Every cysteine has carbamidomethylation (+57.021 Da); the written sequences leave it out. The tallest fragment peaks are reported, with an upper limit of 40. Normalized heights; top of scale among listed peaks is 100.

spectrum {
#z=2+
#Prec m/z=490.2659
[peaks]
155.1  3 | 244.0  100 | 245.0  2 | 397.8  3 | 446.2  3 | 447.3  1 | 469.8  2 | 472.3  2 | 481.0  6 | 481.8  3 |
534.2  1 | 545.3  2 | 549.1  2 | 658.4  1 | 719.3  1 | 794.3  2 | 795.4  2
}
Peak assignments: 446.2 -> y4
ID: YSALVSSPR
Certainty: fairly confident, 90%
PTMs: none
Molecular formula: C43H70N12O14
Calculated monoisotopic mass: 978.5134 Da
Intensity explained: 2%
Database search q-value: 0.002
Protein match: Malic enzyme (KP509_22G025900, A0A8T2S3G5)
Residues: 609-617
Residues the ladder does not order: Y1-V5, S6-R9

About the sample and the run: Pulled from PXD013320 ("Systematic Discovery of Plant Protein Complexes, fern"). The sample originates from Ceratopteris richardii. Proteins were cut into peptides with trypsin. The instrument was Orbitrap Fusion. Fragment m/z values are accurate only to about 0.5.